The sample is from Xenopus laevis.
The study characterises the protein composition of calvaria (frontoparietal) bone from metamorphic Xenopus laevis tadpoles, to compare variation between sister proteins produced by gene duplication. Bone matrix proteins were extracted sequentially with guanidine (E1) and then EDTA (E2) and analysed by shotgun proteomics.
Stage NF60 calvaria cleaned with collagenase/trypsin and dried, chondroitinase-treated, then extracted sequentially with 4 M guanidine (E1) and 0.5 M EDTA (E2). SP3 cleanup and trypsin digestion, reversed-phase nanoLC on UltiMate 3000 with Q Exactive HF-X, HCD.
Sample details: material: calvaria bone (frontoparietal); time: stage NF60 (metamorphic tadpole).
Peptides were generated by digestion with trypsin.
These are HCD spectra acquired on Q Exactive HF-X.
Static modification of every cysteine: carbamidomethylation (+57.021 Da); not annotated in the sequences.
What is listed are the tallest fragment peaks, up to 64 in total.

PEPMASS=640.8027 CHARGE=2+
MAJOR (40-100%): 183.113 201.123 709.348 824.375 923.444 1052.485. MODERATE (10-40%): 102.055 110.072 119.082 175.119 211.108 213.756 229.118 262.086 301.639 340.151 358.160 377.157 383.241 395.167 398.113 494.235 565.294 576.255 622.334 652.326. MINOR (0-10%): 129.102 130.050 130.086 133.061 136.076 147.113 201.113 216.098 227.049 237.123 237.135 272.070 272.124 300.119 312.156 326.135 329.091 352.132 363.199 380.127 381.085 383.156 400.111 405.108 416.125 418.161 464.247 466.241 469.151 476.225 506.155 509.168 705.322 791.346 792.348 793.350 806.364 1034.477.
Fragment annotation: 175.119 y(1) | 363.199 y(3) | 464.247 y(4) | 565.294 y(5) | 652.326 y(6) | 709.348 y(7) | 824.375 y(8) | 923.444 y(9) | 1052.485 y(10) | 229.118 b(2) | 358.160 b(3) | 806.364 y(8)-H2O | 1034.477 y(10)-H2O | 211.108 b(2)-H2O | 340.151 b(3)-H2O | 102.055 a(1) | 201.123 a(2) | 272.124 internal-VDG
Leading candidate: EVEVDGSTTSTR
Confidence in the match: confident
Lower-ranked matches: none
Modifications: none
Molecular formula: C50H85N15O24
Theoretical neutral mass: 1279.5892 Da
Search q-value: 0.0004
Measured neutral mass: 1279.591 Da